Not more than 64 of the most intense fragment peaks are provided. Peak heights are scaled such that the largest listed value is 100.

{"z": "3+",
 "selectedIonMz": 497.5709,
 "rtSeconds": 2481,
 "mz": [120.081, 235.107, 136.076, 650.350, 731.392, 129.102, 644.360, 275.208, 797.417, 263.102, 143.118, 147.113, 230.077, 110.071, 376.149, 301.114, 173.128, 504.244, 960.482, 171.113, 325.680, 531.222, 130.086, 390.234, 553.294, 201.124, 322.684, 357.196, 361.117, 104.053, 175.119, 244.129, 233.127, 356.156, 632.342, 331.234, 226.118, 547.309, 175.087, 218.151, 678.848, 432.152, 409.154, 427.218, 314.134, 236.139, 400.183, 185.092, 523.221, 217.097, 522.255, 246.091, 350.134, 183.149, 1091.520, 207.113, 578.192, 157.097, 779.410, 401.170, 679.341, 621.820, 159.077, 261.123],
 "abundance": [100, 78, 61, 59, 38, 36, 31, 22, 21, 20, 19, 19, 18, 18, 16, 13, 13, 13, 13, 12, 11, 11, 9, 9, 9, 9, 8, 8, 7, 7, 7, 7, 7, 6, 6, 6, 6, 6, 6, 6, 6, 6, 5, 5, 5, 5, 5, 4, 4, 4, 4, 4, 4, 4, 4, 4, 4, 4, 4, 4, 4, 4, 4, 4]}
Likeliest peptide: VADNMYFPYDKK (prob. 99%)
PTMs: none
Chemical formula: C69H99N15O20S
Mass error: -0.2 ppm
Backbone bonds with an ion: 9 of 11
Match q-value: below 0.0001
Residues the ladder does not order: V1-A2, D3-N4
What each peak is: 120.081 [imm(F)], 136.076 [imm(Y)], 650.350 [y5], 129.102 [y1-H2O], 275.208 [y2], 797.417 [y6], 143.118 [a2], 147.113 [y1], 230.077 [int DN], 376.149 [int PYD], 301.114 [int ADN], 504.244 [int PYDK], 960.482 [y7], 171.113 [b2], 325.680 [y5^2], 531.222 [b5], 130.086 [y1-NH3], 390.234 [y3], 553.294 [y4], 361.117 [int DNM], 104.053 [imm(M)], 244.129 [int DK], 233.127 [int PY-CO], 632.342 [y5-H2O], 432.152 [int ADNM], 409.154 [int NMY], 400.183 [b4], 523.221 [int FPYD], 246.091 [int NM], 1091.520 [y8], 779.410 [y6-H2O], 261.123 [int PY]

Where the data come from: Sampled organism(s): Maribacter sp. MAR_2009_72. Experimental condition: strain: MAR_2009_72 (DSM 29384); material: cells; medium: HaHa_100V with 0.3 g/L casamino acids; treatment: galactose; dose: 2 g/L; time: harvest at OD600 0.25. The digesting enzyme was trypsin. Instrument: Q Exactive HF; fragmentation: HCD.